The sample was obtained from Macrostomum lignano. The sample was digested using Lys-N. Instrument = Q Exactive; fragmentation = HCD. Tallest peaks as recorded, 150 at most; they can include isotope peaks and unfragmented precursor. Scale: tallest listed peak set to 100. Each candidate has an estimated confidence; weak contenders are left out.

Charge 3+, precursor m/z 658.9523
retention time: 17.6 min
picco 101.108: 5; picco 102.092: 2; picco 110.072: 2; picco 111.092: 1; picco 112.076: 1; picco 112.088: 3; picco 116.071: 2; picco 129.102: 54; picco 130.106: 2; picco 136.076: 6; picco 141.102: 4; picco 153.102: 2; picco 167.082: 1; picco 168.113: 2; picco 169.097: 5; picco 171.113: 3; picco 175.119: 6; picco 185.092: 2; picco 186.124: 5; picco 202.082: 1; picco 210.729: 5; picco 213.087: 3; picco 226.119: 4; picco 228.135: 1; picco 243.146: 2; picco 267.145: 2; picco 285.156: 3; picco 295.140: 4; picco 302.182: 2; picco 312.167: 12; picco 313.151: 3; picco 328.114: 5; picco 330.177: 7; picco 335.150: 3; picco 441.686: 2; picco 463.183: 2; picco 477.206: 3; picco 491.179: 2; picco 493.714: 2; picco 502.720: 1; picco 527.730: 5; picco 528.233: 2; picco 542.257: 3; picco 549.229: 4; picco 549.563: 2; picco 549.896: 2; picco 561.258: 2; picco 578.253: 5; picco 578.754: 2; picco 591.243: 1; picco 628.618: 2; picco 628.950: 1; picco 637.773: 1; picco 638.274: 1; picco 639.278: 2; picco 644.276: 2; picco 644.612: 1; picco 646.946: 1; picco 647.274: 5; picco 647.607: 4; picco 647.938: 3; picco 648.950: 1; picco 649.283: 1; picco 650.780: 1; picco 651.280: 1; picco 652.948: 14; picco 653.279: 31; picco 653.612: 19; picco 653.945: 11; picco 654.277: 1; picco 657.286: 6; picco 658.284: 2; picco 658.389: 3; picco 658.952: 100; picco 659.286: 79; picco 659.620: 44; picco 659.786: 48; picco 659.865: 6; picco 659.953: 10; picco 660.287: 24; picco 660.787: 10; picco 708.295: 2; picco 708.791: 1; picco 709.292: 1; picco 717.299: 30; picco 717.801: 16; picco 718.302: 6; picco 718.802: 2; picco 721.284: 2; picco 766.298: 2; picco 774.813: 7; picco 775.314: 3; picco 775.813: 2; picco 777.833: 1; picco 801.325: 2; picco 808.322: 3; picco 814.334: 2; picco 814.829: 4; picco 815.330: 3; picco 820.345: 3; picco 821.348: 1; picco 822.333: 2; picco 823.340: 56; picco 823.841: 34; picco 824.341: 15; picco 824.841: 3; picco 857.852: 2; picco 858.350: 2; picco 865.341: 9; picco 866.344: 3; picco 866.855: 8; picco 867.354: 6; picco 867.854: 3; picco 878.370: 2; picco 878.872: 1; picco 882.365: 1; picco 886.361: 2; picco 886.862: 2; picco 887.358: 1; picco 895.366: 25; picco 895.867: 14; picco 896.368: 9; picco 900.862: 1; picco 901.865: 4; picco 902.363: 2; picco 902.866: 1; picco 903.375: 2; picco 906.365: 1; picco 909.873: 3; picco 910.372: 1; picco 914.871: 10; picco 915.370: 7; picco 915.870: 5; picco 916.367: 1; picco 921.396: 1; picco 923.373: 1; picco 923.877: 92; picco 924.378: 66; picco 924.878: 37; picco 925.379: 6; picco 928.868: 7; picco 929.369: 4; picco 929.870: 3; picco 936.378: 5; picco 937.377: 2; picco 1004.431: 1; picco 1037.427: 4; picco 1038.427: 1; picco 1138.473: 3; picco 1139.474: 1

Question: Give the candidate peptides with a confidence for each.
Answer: KGGSPDDYTTAGSC[Carbamidomethyl]SRC[Carbamidomethyl]R (0.99)

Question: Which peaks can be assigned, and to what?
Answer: 101.108 [a1], 112.088 [imm(R-NH3)], 136.076 [imm(Y)], 167.082 [internal SP-H2O], 168.113 [b2-H2O], 169.097 [b2-NH3], 175.119 [y1], 185.092 [internal SP], 186.124 [b2], 202.082 [internal GGS], 213.087 [internal PD], 226.119 [b3-NH3], 243.146 [b3], 302.182 [a4], 312.167 [b4-H2O], 313.151 [b4-NH3], 328.114 [internal PDD], 330.177 [b4], 335.150 [y2], 441.686 [y7++], 477.206 [y8++], 491.179 [internal PDDY], 502.720 [b10-H2O++], 527.730 [y9++], 528.233 [y9++ isotope], 542.257 [b6], 561.258 [y4-NH3], 578.253 [y10++], 578.754 [y10++ isotope], 639.278 [b7-H2O], 650.780 [y11-H2O++], 651.280 [y11-H2O++ isotope], 652.948 [prec-H2O+++], 653.279 [prec-NH3+++], 653.612 [prec-NH3+++ isotope], 653.945 [prec-NH3+++ 2nd isotope], 654.277 [prec-NH3+++ 3rd isotope], 657.286 [b7], 658.284 [b7 isotope], 658.952 [prec+++], 659.286 [prec+++ isotope], 659.620 [prec+++ 2nd isotope], 659.953 [prec+++ 3rd isotope], 708.295 [y12-H2O++], 708.791 [y12-H2O++ isotope], 709.292 [y12-H2O++ 2nd isotope], 717.299 [y12++], 717.801 [y12++ isotope], 718.302 [y12++ 2nd isotope], 718.802 [y12++ 3rd isotope], 721.284 [y5-NH3], 766.298 [y13-NH3++], 774.813 [y13++], 775.314 [y13++ isotope], 775.813 [y13++ 2nd isotope], 808.322 [y6-NH3], 814.334 [y14-H2O++], 814.829 [y14-NH3++], 815.330 [y14-NH3++ isotope], 820.345 [b8], 821.348 [b8 isotope], 823.340 [y14++], 823.841 [y14++ isotope], 824.341 [y14++ 2nd isotope], 824.841 [y14++ 3rd isotope], 857.852 [y15-H2O++], 858.350 [y15-H2O++ isotope], 865.341 [y7-NH3], 866.344 [y7-NH3 isotope], 866.855 [y15++], 867.354 [y15++ isotope], 867.854 [y15++ 2nd isotope], 882.365 [y7], 886.361 [y16-H2O++], 886.862 [y16-H2O++ isotope], 887.358 [y16-H2O++ 2nd isotope], 895.366 [y16++], 895.867 [y16++ isotope], 896.368 [y16++ 2nd isotope], 900.862 [b17++], 914.871 [y17-H2O++], 915.370 [y17-H2O++ isotope], 915.870 [y17-H2O++ 2nd isotope], 916.367 [y17-H2O++ 3rd isotope], 921.396 [b9], 923.877 [y17++], 924.378 [y17++ isotope], 924.878 [y17++ 2nd isotope], 925.379 [y17++ 3rd isotope], 936.378 [y8-NH3], 937.377 [y8-NH3 isotope], 1004.431 [b10-H2O], 1037.427 [y9-NH3], 1038.427 [y9-NH3 isotope], 1138.473 [y10-NH3], 1139.474 [y10-NH3 isotope]

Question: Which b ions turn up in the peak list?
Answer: b2, b3, b4, b6, b7, b8, b9 and b17.

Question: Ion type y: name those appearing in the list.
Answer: y1, y2, y7, y8, y9, y10, y12, y13, y14, y15, y16 and y17.

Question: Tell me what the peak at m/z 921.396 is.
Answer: The ion b9 gives the peak at m/z 921.396; it corresponds to the first 9 residues (KGGSPDDYT), charge 1+.

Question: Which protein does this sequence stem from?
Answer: Uncharacterized protein (BOX15_Mlig033824g1, A0A267DV21), residues 203 to 220; it is shared, with other genes numbering 4.